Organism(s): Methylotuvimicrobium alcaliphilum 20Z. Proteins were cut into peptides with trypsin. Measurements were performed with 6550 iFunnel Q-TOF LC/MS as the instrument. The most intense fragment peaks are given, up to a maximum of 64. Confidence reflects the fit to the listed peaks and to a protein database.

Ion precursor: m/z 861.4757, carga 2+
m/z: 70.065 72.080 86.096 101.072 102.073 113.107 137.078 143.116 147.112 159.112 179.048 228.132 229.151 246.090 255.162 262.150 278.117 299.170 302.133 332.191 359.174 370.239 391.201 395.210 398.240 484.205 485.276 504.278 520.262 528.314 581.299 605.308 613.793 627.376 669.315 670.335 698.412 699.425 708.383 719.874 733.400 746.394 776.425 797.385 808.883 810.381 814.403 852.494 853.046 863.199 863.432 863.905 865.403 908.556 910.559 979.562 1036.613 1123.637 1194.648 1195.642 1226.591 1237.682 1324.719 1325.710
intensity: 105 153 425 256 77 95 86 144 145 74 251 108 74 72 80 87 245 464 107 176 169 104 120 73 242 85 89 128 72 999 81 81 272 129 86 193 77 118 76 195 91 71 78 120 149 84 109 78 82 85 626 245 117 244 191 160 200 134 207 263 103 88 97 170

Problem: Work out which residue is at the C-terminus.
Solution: Lysine (K)

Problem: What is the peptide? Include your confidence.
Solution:
1. GLQVSNSGAPIAVPVGQK (firm)

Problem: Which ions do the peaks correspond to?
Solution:
70.065,imm P
72.080,imm V
86.096,imm L/I
101.072,imm Q
143.116,a2
147.112,y1
228.132,internal QV
299.170,b3
332.191,y3
398.240,b4
485.276,b5
528.314,y5
581.299,b6-H2O
627.376,y6
669.315,b7-NH3
698.412,y7
776.425,y16++
797.385,b9-NH3
814.403,b9
908.556,y9
1036.613,y11
1123.637,y12
1194.648,b13
1195.642,b13 iso1
1237.682,y13
1324.719,y14

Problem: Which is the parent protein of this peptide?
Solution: ATP synthase subunit beta (atpD, G4SWW9), residues 64 to 81.